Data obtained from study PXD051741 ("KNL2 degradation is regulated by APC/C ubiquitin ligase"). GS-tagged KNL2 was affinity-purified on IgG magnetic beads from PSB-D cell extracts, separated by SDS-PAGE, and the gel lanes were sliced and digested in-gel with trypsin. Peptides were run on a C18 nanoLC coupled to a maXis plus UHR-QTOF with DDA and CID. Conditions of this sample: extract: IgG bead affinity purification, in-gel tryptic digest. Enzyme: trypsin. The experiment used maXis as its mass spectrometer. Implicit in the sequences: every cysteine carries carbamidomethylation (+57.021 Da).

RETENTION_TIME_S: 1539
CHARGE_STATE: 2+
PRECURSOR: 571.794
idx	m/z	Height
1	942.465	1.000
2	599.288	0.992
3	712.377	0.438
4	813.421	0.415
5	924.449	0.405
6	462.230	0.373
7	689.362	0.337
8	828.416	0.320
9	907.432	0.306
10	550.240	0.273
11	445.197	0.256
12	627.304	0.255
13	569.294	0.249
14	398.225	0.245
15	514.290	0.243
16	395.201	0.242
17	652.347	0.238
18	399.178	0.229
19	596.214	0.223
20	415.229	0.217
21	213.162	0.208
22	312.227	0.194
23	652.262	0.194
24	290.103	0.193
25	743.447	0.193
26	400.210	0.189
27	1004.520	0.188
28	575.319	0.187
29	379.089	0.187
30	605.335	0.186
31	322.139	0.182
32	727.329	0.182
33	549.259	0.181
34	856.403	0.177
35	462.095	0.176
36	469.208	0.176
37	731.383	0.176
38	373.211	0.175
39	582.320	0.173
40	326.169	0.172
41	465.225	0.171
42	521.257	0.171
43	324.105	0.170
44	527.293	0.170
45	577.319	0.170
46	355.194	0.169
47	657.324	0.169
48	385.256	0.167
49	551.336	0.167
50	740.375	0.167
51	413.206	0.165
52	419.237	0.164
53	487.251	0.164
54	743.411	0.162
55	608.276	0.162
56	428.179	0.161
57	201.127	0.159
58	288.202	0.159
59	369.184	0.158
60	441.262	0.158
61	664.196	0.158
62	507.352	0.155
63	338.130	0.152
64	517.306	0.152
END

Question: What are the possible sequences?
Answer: TVETIHSAER [confident]

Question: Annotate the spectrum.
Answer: y8 (942.465), y5 (599.288), y6 (712.377), y7 (813.421), y8-H2O (924.449), y4 (462.230), b4-H2O (413.206), b2 (201.127)